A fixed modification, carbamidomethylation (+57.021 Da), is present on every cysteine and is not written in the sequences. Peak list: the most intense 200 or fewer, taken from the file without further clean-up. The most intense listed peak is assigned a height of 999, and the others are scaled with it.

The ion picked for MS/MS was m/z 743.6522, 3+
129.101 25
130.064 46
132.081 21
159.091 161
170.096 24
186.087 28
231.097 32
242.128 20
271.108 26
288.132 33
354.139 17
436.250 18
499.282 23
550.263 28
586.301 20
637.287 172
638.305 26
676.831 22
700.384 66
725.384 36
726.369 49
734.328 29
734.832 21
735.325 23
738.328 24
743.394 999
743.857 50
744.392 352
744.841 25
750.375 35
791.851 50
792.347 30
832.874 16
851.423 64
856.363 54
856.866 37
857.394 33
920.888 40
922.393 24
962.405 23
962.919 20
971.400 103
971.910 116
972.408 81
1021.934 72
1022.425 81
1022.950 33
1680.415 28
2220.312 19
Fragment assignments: Imm-W (159.091), internal TE (231.097), b2+ (288.132), y5+ (550.263), y6+ (637.287), y12++ (676.831), y13++ (734.328), y13++ 13C (734.832), y7+ (750.375), y14++ (791.851), y14++ 13C (792.347), y8+ (851.423), y15++ (856.363), y15++ 13C (856.866), y16++ (920.888), y17-H2O++ (962.405), y17++ (971.400), y17++ 13C (971.910), y17++ 13C2 (972.408), y18++ (1021.934)
Suggested sequence: WTTEEDDEDEKTISSSSNR
Confidence in the match: 99%
Alternative assignments: none
Modified residues: none | Error: -0.2 ppm | Backbone bonds with an ion: 11 of 18 | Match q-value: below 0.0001 | Protein: Wings apart-like protein homolog 1 (wapl-1, H2L0H5)

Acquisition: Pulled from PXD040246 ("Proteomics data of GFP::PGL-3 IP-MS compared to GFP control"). Species sampled: Caenorhabditis elegans. Experimental condition: material: embryos; treatment: heat stress (26 °C); extract: GFP-Trap immunoprecipitation. Digestion was done with trypsin. These are HCD spectra acquired on Orbitrap Exploris 480.